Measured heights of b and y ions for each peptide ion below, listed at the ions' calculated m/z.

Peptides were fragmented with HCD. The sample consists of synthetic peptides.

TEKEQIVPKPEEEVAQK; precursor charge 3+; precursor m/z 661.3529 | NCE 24
1. (465.2324 666) [y8^2]
2. (577.8062 999) [y10^2]
3. (729.3777 333) [b6]
4. (812.4330 666) [y14^2]
5. (828.4462 666) [b7]
6. (876.4805 666) [y15^2]
7. (929.4575 999) [y8]
8. (1154.6052 333) [y10]

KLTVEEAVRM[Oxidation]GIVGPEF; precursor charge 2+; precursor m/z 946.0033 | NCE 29
1. (166.0863 160) [y1]
2. (242.1863 280) [b2]
3. (343.2340 110) [b3]
4. (392.1816 829) [y3]
5. (442.3024 190) [b4]
6. (449.2031 999) [y4]
7. (548.2715 430) [y5]
8. (615.8292 130) [b11^2]
9. (672.3712 280) [b12^2]
10. (700.3876 170) [b6]
11. (721.9054 629) [b13^2]
12. (750.4161 280) [b14^2]
13. (771.4247 150) [b7]
14. (863.4638 819) [b16^2]
15. (870.4931 210) [b8]
16. (1021.5135 190) [y9]
17. (1026.5942 250) [b9]
18. (1343.7351 220) [b12]
19. (1442.8036 290) [b13]
20. (1449.7042 140) [y13]
21. (1499.8251 100) [b14]

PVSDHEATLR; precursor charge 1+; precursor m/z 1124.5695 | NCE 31
1. (175.1190 80) [y1]
2. (460.2878 200) [y4]
3. (536.2463 70) [b5]
4. (665.2889 110) [b6]
5. (726.3893 999) [y6]
6. (736.3260 120) [b7]
7. (837.3737 60) [b8]
8. (950.4578 90) [b9]

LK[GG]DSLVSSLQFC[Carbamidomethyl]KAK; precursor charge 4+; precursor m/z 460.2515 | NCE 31
1. (147.1128 250) [y1]
2. (218.1499 120) [y2]
3. (346.2449 70) [y3]
4. (356.2292 80) [b2]
5. (391.2049 60) [y6^2]
6. (447.7469 230) [y7^2]
7. (471.2562 70) [b3]
8. (491.2629 280) [y8^2]
9. (506.2755 160) [y4]
10. (534.7789 999) [y9^2]
11. (558.2882 210) [b4]
12. (584.3132 300) [y10^2]
13. (653.3439 470) [y5]
14. (671.3723 659) [b5]
15. (770.4407 40) [b6]
16. (781.4025 280) [y6]
17. (894.4866 100) [y7]
18. (981.5186 70) [y8]
19. (1068.5507 50) [y9]

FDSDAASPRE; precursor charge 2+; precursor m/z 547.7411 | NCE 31
1. (148.0604 140) [y1]
2. (263.1026 639) [b2]
3. (350.1347 80) [b3]
4. (401.2143 220) [y3]
5. (488.2463 539) [y4]
6. (536.1987 50) [b5]
7. (559.2834 709) [y5]
8. (630.3206 559) [y6]
9. (745.3475 330) [y7]
10. (832.3795 999) [y8]
11. (947.4065 320) [y9]

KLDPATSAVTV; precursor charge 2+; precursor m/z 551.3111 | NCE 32
1. (118.0863 200) [y1]
2. (219.1339 999) [y2]
3. (242.1863 20) [b2]
4. (318.2024 20) [y3]
5. (357.2133 160) [b3]
6. (392.7136 20) [b8^2]
7. (442.2478 10) [b9^2]
8. (492.7717 140) [b10^2]
9. (525.3031 50) [b5]
10. (626.3508 70) [b6]
11. (713.3828 140) [b7]
12. (784.4199 659) [b8]
13. (883.4883 579) [b9]
14. (984.5360 90) [b10]

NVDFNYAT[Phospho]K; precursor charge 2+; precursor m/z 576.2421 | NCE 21
1. (147.1128 10) [y1]
2. (214.1186 420) [b2]
3. (328.1268 10) [y2]
4. (329.1456 80) [b3]
5. (399.1639 30) [y3]
6. (476.2140 20) [b4]
7. (519.2206 70) [y8^2]
8. (562.2272 40) [y4]
9. (590.2569 10) [b5]
10. (676.2702 80) [y5]
11. (823.3386 140) [y6]
12. (824.3574 80) [b7]
13. (938.3655 999) [y7]
14. (1037.4340 20) [y8]

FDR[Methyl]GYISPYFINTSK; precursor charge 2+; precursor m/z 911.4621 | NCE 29
1. (147.1128 210) [y1]
2. (234.1448 460) [y2]
3. (335.1925 380) [y3]
4. (449.2354 719) [y4]
5. (475.7402 60) [b8^2]
6. (557.2719 220) [b9^2]
7. (562.3195 400) [y5]
8. (630.8060 519) [b10^2]
9. (687.3481 190) [b11^2]
10. (709.3879 250) [y6]
11. (766.3882 270) [b6]
12. (780.4145 699) [y13^2]
13. (794.8934 270) [b13^2]
14. (853.4203 529) [b7]
15. (969.5040 330) [y8]
16. (1056.5360 200) [y9]
17. (1113.5364 779) [b9]
18. (1169.6201 70) [y10]
19. (1260.6047 969) [b10]
20. (1373.6888 999) [b11]
21. (1389.7048 60) [y12]
22. (1487.7318 370) [b12]
23. (1588.7794 180) [b13]
24. (1675.8115 100) [b14]

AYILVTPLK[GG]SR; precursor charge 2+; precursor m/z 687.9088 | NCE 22
1. (175.1190 30) [y1]
2. (235.1077 200) [b2]
3. (262.1510 30) [y2]
4. (348.1918 420) [b3]
5. (408.2403 20) [y6^2]
6. (461.2758 360) [b4]
7. (504.2889 20) [y3]
8. (514.3166 100) [y8^2]
9. (560.3442 300) [b5]
10. (570.8586 200) [y9^2]
11. (652.3903 20) [y10^2]
12. (661.3920 210) [b6]
13. (714.4257 699) [y5]
14. (815.4734 999) [y6]
15. (914.5418 569) [y7]
16. (1027.6259 320) [y8]
17. (1113.6666 20) [b9]
18. (1140.7100 40) [y9]

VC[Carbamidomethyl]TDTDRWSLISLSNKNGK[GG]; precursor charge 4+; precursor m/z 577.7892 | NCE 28
1. (260.1064 659) [b2]
2. (261.1557 230) [y1]
3. (318.1772 120) [y2]
4. (361.1540 50) [b3]
5. (381.1987 190) [y6^2]
6. (432.2201 110) [y3]
7. (437.7407 110) [y7^2]
8. (476.1810 50) [b4]
9. (481.2567 140) [y8^2]
10. (537.7988 60) [y9^2]
11. (560.3151 240) [y4]
12. (561.2377 150) [b9^2]
13. (577.9761 290) [y14^3]
14. (617.7797 360) [b10^2]
15. (626.3123 60) [b16^3]
16. (637.8568 50) [y11^2]
17. (674.3580 500) [y5]
18. (683.6835 220) [y17^3]
19. (717.8377 250) [b12^2]
20. (737.0270 210) [y18^3]
21. (761.3900 999) [y6]
22. (874.4741 190) [y7]
23. (961.5061 420) [y8]
24. (1074.5902 60) [y9]
25. (1121.4680 100) [b9]
26. (1234.5521 230) [b10]